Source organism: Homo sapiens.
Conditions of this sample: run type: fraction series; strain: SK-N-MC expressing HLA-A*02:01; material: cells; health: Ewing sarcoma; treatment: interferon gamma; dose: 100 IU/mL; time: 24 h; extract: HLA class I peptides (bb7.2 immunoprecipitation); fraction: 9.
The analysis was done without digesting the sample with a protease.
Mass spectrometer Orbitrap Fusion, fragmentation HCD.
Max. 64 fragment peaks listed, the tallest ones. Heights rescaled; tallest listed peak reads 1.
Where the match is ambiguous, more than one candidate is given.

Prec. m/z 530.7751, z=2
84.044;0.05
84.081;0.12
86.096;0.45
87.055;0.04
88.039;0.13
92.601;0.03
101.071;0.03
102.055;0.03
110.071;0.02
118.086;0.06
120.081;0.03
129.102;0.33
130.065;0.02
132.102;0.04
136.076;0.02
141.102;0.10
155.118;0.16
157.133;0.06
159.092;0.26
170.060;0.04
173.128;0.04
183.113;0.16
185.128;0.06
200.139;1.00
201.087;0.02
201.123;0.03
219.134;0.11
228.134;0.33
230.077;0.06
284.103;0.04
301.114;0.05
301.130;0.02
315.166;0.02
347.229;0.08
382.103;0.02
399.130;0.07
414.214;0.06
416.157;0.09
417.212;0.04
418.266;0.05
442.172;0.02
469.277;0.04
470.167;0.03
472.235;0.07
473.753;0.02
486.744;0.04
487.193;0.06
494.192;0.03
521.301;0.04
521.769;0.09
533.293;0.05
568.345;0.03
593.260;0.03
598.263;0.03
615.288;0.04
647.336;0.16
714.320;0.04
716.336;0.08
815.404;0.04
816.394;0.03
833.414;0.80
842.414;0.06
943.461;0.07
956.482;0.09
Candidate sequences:
#1 NIWNDAKTV	0.99
Theoretical neutral mass: 1059.5349 Da
Intensity explained: 70%
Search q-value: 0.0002
Protein: Protein SDA1 homolog (SDAD1, Q9NVU7)
Protein positions: 191-199
Taxon: Homo sapiens
Neutral mass: 1059.536 Da
Peak labels:
* 84.081 = imm K-NH3
* 86.096 = imm L/I
* 87.055 = a1
* 88.039 = imm D
* 118.086 = y1
* 159.092 = imm W
* 200.139 = a2
* 201.123 = y2-H2O
* 219.134 = y2
* 228.134 = b2
* 230.077 = ND internal
* 301.114 = NDA internal
* 301.130 = WN internal
* 315.166 = y6-H2O++
* 347.229 = y3
* 414.214 = b3
* 416.157 = WND internal
* 417.212 = y7++
* 418.266 = y4
* 472.235 = b8++
* 473.753 = y8++
* 487.193 = WNDA internal
* 521.769 = prec-H2O++
* 533.293 = y5
* 647.336 = y6
* 714.320 = b6
* 815.404 = y7-H2O
* 816.394 = y7-NH3
* 833.414 = y7
* 842.414 = b7
* 943.461 = b8